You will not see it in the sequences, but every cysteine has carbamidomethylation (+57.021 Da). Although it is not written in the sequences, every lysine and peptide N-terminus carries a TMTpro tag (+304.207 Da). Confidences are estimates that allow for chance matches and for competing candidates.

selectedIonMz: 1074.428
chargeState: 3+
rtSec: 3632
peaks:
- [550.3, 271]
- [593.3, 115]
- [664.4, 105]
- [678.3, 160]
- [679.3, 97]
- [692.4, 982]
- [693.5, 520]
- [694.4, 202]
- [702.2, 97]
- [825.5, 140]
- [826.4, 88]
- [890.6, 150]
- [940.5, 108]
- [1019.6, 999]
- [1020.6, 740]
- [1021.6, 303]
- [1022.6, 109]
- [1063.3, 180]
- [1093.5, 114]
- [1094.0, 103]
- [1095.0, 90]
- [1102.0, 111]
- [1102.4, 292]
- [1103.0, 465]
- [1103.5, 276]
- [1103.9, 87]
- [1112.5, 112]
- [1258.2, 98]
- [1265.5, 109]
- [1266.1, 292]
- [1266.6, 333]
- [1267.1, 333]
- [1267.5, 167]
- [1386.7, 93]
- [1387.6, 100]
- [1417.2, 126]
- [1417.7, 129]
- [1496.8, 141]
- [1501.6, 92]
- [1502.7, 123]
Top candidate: QCVPTEPCEDAEDDCGNDFQCGTGR (confidence 0.90)
Elemental formula: C120[13C]7H194N36[15N]2O52S4
Calculated mass: 3220.2763 Da
Intensity explained: 54%
Bonds covered: 9 of 24
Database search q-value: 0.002
Taxon: Macaca mulatta
Measured neutral mass: 3220.262 Da
Explained peaks:
m/z 550.3: y_5
m/z 593.3: b_2
m/z 664.4: a_3
m/z 678.3: y_6
m/z 692.4: b_3
m/z 693.5: b_3 isotope
m/z 825.5: y_7
m/z 826.4: y_7 isotope
m/z 890.6: b_5
m/z 940.5: y_8
m/z 1019.6: b_6
m/z 1020.6: b_6 isotope
m/z 1102.0: y_19(2+)
m/z 1265.5: y_22(2+)
m/z 1387.6: b_9-H2O
m/z 1501.6: y_13
m/z 1502.7: b_10-H2O

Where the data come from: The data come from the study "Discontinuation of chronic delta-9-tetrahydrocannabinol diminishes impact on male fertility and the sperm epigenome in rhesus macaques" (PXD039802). Sample organism: Macaca mulatta. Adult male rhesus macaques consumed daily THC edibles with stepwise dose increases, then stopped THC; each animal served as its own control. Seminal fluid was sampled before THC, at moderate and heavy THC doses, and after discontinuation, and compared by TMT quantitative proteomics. Conditions of this sample: run type: fraction series; material: seminal fluid; mixed conditions: pre-THC, moderate THC, heavy THC and post-discontinuation samples plus pooled reference. Digestion: trypsin. The instrument in this experiment was Orbitrap Fusion. The fragment scans are low resolution (about ±0.5 m/z).